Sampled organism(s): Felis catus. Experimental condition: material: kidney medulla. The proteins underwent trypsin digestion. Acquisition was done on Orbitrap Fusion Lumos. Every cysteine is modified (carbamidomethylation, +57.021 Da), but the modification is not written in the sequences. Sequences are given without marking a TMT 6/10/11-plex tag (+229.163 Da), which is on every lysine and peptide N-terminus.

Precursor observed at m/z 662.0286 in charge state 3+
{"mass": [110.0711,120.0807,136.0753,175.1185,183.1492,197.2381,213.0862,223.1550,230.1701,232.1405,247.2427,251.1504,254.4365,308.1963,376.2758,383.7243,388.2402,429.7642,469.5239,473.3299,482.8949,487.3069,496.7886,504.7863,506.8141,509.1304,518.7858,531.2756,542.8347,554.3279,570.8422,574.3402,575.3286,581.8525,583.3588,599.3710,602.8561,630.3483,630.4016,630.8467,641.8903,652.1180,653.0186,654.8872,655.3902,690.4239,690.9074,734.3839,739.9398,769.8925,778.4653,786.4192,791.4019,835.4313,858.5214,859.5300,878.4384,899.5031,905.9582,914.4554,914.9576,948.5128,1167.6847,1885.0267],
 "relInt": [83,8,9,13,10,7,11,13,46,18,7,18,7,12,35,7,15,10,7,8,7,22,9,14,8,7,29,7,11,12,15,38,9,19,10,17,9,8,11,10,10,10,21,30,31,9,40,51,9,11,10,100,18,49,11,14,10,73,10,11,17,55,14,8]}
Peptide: SAVSPDLHITPIYEGR
Estimated confidence: near certain, 99%
Other contenders: none
Modifications: only the fixed ones | Formula: C86[13C]4H143N22[15N]O27 | Calculated mass: 1983.0628 Da | Mass error: +0.6 ppm | Bonds covered: 10 of 15 | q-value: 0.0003 | From protein: Plakophilin 4 (PKP4, A0ABI7YIQ3) | Residues: 404-419
Ion assignments: 110.0711 [imm H], 136.0753 [imm Y], 175.1185 [y1], 213.0862 [int PD], 223.1550 [int LH-CO], 230.1701 [cleaved tag], 232.1405 [y2], 251.1504 [int LH], 388.2402 [b2], 487.3069 [b3], 518.7858 [b8^2], 574.3402 [b4], 575.3286 [b9^2], 734.3839 [y6], 786.4192 [b6], 835.4313 [y7], 899.5031 [b7], 948.5128 [y8]